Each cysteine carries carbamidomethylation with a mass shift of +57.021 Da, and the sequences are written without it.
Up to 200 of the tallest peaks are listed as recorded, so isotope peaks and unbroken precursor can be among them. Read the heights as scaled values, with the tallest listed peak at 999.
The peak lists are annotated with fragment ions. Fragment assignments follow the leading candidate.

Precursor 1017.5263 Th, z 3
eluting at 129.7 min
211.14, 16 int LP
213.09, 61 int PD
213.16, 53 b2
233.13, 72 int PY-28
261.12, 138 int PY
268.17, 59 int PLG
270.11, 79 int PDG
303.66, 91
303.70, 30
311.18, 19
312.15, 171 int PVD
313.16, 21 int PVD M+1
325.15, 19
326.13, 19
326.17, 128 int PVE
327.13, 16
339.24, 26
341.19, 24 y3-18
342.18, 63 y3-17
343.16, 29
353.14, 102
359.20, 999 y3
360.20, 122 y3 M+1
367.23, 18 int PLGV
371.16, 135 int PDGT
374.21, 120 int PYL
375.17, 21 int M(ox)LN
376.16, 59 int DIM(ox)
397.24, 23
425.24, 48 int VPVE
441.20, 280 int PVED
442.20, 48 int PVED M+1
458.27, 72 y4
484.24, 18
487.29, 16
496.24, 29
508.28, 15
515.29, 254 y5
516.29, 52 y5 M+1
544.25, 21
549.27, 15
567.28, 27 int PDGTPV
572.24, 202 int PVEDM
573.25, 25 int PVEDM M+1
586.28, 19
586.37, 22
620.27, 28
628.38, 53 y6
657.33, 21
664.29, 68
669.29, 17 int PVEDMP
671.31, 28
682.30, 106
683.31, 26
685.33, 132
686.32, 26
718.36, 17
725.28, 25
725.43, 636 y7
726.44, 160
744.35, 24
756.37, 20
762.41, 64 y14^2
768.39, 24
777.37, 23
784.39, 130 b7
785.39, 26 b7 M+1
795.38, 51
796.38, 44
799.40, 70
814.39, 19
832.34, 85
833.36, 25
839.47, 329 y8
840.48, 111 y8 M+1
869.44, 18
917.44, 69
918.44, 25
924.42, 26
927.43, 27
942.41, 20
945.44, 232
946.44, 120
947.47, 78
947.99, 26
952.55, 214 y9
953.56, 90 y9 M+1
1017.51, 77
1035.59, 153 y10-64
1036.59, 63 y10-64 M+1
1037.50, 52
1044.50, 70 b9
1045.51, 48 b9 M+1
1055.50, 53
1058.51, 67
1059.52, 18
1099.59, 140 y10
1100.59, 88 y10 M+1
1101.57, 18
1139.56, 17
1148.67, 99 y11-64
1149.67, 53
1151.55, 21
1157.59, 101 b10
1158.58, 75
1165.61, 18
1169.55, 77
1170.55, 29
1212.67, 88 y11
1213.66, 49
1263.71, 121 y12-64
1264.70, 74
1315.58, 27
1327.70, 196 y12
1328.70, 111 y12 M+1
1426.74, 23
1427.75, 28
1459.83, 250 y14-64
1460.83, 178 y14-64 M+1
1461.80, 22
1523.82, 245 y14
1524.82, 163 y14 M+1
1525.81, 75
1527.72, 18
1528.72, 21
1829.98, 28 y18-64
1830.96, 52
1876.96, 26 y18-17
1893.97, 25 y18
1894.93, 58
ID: IVPVEDMPYLPDGTPVDIM(ox)LNPLGVPSR - 0.99
Elemental formula: C137H220N32O42S2
Monoisotopic mass: 3049.5504 Da
Mass error: +2.2 ppm
Intensity explained: 69%
Cleavages seen: 15 of 27
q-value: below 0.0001
Protein's organism: Streptococcus mutans
Residues the ladder does not order: I1-V2, P3-M7, P8-Y9, P11-T14, P15-V16, P26-R28

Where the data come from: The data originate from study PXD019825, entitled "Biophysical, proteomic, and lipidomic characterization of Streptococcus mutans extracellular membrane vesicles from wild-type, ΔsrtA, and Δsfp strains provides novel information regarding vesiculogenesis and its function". The sample originates from Streptococcus mutans serotype C. Proteins were proteolysed with trypsin. The mass spectrometer was Q Exactive HF.